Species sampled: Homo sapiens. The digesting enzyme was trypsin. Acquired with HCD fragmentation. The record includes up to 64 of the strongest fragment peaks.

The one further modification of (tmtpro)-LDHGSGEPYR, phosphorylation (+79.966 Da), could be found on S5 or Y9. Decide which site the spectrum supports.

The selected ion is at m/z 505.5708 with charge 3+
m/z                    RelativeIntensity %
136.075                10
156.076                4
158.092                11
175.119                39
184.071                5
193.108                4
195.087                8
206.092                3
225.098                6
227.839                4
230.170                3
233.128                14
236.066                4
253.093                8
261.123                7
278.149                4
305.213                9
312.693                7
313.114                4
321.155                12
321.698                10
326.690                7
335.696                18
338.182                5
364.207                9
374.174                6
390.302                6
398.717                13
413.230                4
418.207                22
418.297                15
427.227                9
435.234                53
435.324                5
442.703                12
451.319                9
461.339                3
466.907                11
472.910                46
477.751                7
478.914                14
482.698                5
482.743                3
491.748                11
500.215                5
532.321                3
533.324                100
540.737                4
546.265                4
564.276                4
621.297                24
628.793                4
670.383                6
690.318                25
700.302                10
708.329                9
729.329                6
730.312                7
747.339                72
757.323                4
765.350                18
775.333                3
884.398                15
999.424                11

Result: site S5, (tmtpro)-LDHGS(ph)GEPYR. ion(s): y(2) at 338.182, y(3) at 435.234 and y(5) at 621.297 | fits: S5 | does not fit: Y9.

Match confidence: confident, 99%
Peak identities: 533.32 b(2) | 747.34 y(7)-H3PO4 | 435.23 y(3) | 472.91 precursor-H3PO4+++ | 175.12 y(1) | 690.32 y(6)-H3PO4 | 621.30 y(5) | 418.21 y(3)-NH3 | 335.70 b(3)++ | 418.30 b(1) | 884.40 y(8)-H3PO4 | 233.13 internal PY-CO | 398.72 b(5)-H3PO4++ | 442.70 y(8)-H3PO4++ | 321.16 y(2)-NH3 | 491.75 b(7)-H3PO4++ | 999.42 y(9)-H3PO4 | 158.09 y(1)-NH3 | 136.08 Y immonium | 364.21 b(4)++ | 427.23 b(6)-H3PO4++ | 305.21 tag ion | 195.09 internal HG | 253.09 internal DH | 261.12 internal PY | 326.69 b(3)-H2O++ | 225.10 internal DH-CO | 374.17 y(7)-H3PO4++ | 390.30 a(1) | 670.38 b(3) | 338.18 y(2) | 500.22 y(9)-H3PO4++ | 564.28 y(4) | 540.74 b(7)++ | 546.27 y(4)-H2O